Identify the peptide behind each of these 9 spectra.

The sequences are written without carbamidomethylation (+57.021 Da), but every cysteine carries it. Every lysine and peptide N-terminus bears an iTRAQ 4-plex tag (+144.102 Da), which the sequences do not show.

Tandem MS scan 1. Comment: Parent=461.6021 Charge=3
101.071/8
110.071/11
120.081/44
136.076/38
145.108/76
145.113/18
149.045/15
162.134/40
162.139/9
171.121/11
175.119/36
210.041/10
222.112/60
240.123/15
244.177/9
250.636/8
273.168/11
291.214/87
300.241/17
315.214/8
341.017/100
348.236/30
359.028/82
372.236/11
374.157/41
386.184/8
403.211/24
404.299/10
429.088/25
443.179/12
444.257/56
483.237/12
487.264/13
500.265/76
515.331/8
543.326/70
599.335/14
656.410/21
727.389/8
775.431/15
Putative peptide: VAEVLQVPPMR
Estimated probability: 0.99
Protein: NADH dehydrogenase [ubiquinone] flavoprotein 2, mitochondrial (Ndufv2, Q9D6J6)
Fragment annotation: imm Q 101.071, cleaved tag 145.108, y1 175.119, b1 244.177, y4++ 250.636, b2 315.214, y3-NH3 386.184, y3 403.211, b3 444.257, y4-NH3 483.237, y4 500.265, a4 515.331, b4 543.326, y5 599.335, b5 656.410, y6 727.389

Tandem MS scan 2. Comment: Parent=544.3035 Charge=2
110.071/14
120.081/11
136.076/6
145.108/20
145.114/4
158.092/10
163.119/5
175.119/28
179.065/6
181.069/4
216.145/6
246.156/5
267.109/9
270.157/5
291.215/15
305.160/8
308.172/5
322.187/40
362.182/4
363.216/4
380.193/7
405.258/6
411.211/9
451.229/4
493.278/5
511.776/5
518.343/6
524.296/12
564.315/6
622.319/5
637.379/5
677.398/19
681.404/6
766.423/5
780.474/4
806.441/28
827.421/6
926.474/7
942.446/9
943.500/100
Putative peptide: HELIEFR
Estimated probability: 0.99
Fragment annotation: imm H 110.071, imm F 120.081, cleaved tag 145.108, y1-NH3 158.092, y1 175.119, y2-NH3 305.160, y2 322.187, b2 411.211, y3 451.229, b3 524.296, y4 564.315, b4 637.379, y5 677.398, b5 766.423, y6 806.441

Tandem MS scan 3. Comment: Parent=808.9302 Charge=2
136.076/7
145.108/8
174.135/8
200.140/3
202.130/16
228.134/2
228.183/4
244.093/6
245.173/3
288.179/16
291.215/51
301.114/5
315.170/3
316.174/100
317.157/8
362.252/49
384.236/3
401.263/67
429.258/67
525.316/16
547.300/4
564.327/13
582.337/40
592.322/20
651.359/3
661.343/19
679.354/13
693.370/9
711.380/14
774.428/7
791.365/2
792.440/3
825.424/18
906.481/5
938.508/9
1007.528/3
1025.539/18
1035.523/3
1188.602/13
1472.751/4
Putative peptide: GNIYSLNEGYAK
Estimated probability: 0.99
Fragment annotation: imm Y 136.076, cleaved tag 145.108, a1 174.135, internal NI-CO 200.140, b1 202.130, internal NI 228.134, internal NE 244.093, a2 288.179, y1 291.215, internal NEG 301.114, b2 316.174, y2 362.252, a3 401.263, b3 429.258, y3 525.316, y4-H2O 564.327, y4 582.337, b4 592.322, a5 651.359, b5-H2O 661.343, b5 679.354, y5-H2O 693.370, y5 711.380, b6-H2O 774.428, b6 792.440, y6 825.424, b7 906.481, y7 938.508, y8-H2O 1007.528, y8 1025.539, b8 1035.523, y9 1188.602

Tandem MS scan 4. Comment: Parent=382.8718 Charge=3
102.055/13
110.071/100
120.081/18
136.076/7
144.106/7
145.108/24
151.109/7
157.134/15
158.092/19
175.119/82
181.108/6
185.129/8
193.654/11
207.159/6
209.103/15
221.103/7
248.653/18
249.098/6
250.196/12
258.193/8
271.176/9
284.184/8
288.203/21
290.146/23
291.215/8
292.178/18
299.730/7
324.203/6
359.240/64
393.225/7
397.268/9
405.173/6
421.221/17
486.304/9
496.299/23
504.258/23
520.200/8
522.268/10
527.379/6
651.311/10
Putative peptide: FETEHALR
Estimated probability: 0.99
Protein: Keratin, type I cytoskeletal 19 (Krt19, P19001)
Fragment annotation: imm E 102.055, imm H 110.071, imm F 120.081, cleaved tag 145.108, internal AL-CO 157.134, y1-NH3 158.092, y1 175.119, internal HA-CO 181.108, internal AL 185.129, internal HA 209.103, y4++ 248.653, y2-NH3 271.176, y2 288.203, b1 292.178, y3 359.240, a2 393.225, b2 421.221, y4 496.299, b3-H2O 504.258, b3 522.268, b4 651.311

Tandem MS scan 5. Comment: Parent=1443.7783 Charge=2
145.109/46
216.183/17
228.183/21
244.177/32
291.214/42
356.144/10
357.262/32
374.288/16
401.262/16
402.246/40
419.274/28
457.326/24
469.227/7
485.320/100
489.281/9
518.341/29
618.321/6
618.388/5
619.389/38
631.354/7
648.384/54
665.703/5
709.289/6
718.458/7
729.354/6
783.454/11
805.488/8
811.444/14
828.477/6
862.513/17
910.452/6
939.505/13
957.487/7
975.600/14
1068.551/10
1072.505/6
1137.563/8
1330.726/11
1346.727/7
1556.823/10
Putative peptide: VLQYYQESEKPEELGSVTVQK
Estimated probability: 0.99
Protein: Mitochondrial carrier homolog 2 (Mtch2, Q791V5)
Fragment annotation: cleaved tag 145.109, a1 216.183, b1 244.177, y1 291.214, internal PEE 356.144, b2 357.262, y2-H2O 401.262, y2-NH3 402.246, y2 419.274, a3 457.326, internal PEEL 469.227, b3 485.320, internal SEK 489.281, y3 518.341, internal ESEK 618.321, y4 619.389, b4-NH3 631.354, b4 648.384, y5 718.458, a5 783.454, y6 805.488, b5 811.444, y7 862.513, b6 939.505, y8 975.600, b7 1068.551, b8-H2O 1137.563, y11 1330.726, b10 1556.823

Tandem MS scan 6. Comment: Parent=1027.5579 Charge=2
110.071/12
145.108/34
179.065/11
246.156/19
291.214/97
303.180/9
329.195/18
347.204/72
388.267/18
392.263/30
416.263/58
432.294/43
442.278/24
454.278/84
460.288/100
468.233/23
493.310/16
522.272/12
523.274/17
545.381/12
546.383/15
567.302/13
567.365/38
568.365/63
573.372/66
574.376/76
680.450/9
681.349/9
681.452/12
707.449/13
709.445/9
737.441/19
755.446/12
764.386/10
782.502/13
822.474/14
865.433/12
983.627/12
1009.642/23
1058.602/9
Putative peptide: HGEVNTTLHVDTLTTK
Estimated probability: 0.99
Protein: Uncharacterized protein C10orf62 homolog (Q80Y39)
Fragment annotation: imm H 110.071, cleaved tag 145.108, y1 291.214, y2 392.263, b3 468.233, y3 493.310, b4 567.302, b5 681.349, y5 707.449, b6-H2O 764.386, y6 822.474, b7-H2O 865.433, y8 1058.602

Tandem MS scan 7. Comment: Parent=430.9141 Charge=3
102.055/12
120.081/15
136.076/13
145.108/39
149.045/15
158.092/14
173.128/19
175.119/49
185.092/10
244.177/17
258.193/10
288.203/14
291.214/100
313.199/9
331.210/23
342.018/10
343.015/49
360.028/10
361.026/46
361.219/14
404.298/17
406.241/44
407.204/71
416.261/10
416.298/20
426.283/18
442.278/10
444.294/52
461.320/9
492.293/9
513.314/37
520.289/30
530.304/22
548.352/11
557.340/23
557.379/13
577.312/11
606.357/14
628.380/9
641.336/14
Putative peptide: FDLLQNQLR
Estimated probability: 0.99
Protein: F-actin-capping protein subunit alpha-3 (Capza3, P70190)
Fragment annotation: imm F 120.081, cleaved tag 145.108, y1-NH3 158.092, y1 175.119, y2 288.203, b2 407.204, y3 416.261, a3 492.293, b3 520.289, y4 530.304, y5-NH3 641.336

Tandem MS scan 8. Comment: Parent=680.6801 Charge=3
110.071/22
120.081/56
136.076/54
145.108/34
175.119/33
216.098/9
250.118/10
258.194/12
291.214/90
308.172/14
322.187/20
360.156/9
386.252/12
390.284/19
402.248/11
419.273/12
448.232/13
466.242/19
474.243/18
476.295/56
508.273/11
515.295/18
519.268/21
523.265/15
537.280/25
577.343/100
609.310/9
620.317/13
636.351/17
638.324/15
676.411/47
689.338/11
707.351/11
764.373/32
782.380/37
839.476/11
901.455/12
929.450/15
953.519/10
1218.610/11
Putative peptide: YASATSGFGTNYVTGQK
Estimated probability: 0.99
Protein: 3-keto-steroid reductase/17-beta-hydroxysteroid dehydrogenase 7 (Hsd17b7, O88736)
Fragment annotation: imm F 120.081, imm Y 136.076, cleaved tag 145.108, internal TN 216.098, y1 291.214, b1 308.172, y2-NH3 402.248, y2 419.273, b3-H2O 448.232, b3 466.242, y3 476.295, b4-H2O 519.268, b4 537.280, y4 577.343, b5-H2O 620.317, b5 638.324, y5 676.411, b6-H2O 707.351, b7-H2O 764.373, b7 782.380, y6 839.476, a8 901.455, b8 929.450, y7 953.519

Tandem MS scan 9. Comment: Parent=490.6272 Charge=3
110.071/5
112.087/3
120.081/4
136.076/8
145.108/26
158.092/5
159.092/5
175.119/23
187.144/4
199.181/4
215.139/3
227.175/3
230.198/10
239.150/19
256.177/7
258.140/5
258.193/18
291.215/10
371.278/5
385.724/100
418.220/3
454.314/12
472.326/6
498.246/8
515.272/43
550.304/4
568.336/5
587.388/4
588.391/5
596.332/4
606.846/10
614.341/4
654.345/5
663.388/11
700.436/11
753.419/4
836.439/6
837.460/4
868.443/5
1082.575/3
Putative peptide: ILTIDVRPGWR
Estimated probability: 0.99
Protein: DnaJ homolog subfamily B member 13 (Dnajb13, Q80Y75)
Fragment annotation: imm R-NH3 112.087, cleaved tag 145.108, y1-NH3 158.092, imm W 159.092, y1 175.119, internal LT-CO 187.144, internal LT 215.139, a1 230.198, internal VR 256.177, y4++ 258.140, b1 258.193, b2 371.278, y6++ 385.724, y3 418.220, b3-H2O 454.314, b3 472.326, y4-NH3 498.246, y4 515.272, y9++ 550.304, y10++ 606.846, y5-NH3 654.345, b5 700.436, y6-NH3 753.419, y7-NH3 868.443, y9-NH3 1082.575

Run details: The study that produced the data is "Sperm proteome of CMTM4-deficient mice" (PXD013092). The sample originates from Mus musculus. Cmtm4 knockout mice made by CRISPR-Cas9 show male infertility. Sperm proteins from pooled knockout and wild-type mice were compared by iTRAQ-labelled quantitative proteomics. For digestion, trypsin was used. Spectrometer: Q Exactive.